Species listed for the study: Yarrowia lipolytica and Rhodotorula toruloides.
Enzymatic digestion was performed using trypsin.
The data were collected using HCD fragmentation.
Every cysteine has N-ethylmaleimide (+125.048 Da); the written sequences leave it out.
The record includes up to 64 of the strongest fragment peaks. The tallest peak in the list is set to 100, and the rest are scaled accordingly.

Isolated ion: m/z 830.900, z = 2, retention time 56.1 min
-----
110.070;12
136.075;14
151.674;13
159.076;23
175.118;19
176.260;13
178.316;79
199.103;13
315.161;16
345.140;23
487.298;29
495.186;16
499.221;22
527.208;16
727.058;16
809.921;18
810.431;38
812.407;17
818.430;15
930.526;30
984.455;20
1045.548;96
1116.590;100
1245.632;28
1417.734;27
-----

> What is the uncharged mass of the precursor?
Using (m/z − 1.00728) × 2, the mass is 1659.785 Da.

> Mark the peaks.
{"175.118": "y1+", "487.298": "y4+", "930.526": "y8+", "1045.548": "y9+", "1116.590": "y10+", "1245.632": "y11+", "159.076": "b2+", "345.140": "b4+", "527.208": "b6-H2O+"}

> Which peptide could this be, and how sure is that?
SAADAEAN[Deamidated]GWTVAQIR
ID confidence: 0.98

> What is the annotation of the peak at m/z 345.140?
The ion b4+ accounts for m/z 345.140: the first 4 residues (SAAD), charge 1+.

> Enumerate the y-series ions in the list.
y1, y4, y8, y9, y10 and y11.

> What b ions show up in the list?
b2 and b4.

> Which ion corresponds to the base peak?
m/z 1116.590 corresponds to y10+, i.e. the last 10 residues (ANGWTVAQIR), charge 1+.